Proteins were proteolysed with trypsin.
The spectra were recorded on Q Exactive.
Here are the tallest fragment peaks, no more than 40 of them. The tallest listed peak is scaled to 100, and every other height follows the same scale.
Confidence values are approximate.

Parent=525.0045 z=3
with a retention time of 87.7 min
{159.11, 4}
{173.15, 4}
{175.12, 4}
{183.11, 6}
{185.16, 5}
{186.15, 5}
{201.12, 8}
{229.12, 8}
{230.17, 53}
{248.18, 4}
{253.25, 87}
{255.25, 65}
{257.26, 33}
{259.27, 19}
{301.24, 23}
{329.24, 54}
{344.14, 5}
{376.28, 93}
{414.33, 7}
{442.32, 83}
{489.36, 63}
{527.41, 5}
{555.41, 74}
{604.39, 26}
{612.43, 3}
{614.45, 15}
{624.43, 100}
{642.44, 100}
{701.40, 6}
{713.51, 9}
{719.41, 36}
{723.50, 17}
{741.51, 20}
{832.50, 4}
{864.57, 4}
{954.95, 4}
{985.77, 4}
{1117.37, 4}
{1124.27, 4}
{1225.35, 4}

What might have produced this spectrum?
1. [TMT6plex]-VLLSVLDDLK[TMT6plex] (0.99)

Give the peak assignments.
376.28: y1+
489.36: y2+
604.39: y3+
719.41: y4+
832.50: y5+
329.24: b1+
442.32: b2+
555.41: b3+
642.44: b4+
741.51: b5+
701.40: y4-H2O+
624.43: b4-H2O+
723.50: b5-H2O+
301.24: a1+
414.33: a2+
527.41: a3+
614.45: a4+
713.51: a5+
183.11: internal LS-H2O
201.12: internal LS
229.12: internal LD
344.14: internal LDD
230.17: whole tag

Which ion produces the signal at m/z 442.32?
m/z 442.32 = b2+; the first 2 residues (VL), charge 1+.

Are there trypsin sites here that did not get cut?
None were missed.